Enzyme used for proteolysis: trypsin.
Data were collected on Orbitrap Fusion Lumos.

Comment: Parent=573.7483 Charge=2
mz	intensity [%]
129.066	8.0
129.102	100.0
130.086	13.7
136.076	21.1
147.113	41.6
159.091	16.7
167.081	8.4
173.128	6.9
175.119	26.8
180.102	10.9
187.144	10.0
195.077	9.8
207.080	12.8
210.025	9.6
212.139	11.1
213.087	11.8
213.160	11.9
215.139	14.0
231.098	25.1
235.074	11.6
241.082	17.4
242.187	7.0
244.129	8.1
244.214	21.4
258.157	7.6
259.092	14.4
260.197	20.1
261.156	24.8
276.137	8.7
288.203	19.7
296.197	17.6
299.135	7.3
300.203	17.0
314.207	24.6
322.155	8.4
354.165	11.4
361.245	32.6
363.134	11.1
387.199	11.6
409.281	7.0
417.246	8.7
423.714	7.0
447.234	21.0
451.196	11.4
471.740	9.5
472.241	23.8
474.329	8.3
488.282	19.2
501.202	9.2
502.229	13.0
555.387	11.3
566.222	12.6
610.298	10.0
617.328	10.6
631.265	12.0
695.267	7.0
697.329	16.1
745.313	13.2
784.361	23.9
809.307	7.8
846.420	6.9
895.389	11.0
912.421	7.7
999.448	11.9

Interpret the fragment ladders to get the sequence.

Neutral mass 1145.482 Da (precursor m/z 573.7483, 2+).

y series, C-terminal residue first, counted from water plus a proton (19.018):
y1 147.113: +128.095 = K
y2 261.156: +114.043 = N
y3 447.234: +186.078 = W
y4 610.298: +163.064 = Y
y5 697.329: +87.031 = S
y6 784.361: +87.032 = S
y7 912.421: +128.060 = Q
y8 999.448: +87.027 = S
Going from the last y ion to the whole peptide (MH+): 147.04 = M(+15.99)

Here is the b series, read from the N-terminus and starting from a proton (1.007):
b2 235.074: +234.067 = a gap that fits M(+15.99) + S (order open)
b3 363.134: +128.060 = Q

The peptide assignment is M(ox)SQSSYWNK, for which the calculated mass is 1145.481 Da.

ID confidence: 0.99
Ions assigned: y1+ = 147.113 | y2+ = 261.156 | y3+ = 447.234 | y4+ = 610.298 | y5+ = 697.329 | y6+ = 784.361 | y7+ = 912.421 | y8+ = 999.448 | b2+ = 235.074 | b3+ = 363.134 | y1-H2O+ = 129.102 | y1-NH3+ = 130.086 | y2-NH3+ = 244.129 | y7-NH3+ = 895.389 | b3-CH4SO+ = 299.135 | a2+ = 207.080 | immonium Y = 136.076 | immonium W = 159.091